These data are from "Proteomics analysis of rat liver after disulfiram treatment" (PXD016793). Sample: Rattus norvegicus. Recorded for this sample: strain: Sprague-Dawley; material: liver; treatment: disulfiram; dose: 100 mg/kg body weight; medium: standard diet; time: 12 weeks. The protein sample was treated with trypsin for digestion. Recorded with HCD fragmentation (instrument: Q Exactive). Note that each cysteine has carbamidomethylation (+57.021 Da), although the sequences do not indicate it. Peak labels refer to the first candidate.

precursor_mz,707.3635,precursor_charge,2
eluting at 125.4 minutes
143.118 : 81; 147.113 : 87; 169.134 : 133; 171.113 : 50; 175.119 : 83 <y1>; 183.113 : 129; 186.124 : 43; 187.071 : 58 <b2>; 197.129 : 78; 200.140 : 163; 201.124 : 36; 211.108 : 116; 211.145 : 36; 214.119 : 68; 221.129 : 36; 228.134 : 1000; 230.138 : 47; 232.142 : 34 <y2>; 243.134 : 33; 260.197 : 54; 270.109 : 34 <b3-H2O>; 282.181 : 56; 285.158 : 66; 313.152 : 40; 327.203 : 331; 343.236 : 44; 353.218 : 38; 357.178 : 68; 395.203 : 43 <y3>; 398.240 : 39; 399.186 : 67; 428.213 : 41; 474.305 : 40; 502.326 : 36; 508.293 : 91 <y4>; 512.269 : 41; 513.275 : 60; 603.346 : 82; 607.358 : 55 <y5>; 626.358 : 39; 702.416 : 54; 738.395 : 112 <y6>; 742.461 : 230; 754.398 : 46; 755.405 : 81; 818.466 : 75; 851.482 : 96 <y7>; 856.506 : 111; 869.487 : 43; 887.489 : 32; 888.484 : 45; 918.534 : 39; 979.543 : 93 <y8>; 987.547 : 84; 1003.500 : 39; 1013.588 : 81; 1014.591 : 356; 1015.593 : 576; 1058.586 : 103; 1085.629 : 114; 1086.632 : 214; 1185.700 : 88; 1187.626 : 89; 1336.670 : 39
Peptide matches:
  GETFQLMVLYGR 0.90
Calculated monoisotopic mass: 1412.7122 Da; Precursor error: +0.2 ppm; Explained intensity: 11%; Backbone bonds with an ion: 9 of 11; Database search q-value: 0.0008; Neutral mass: 1412.712 Da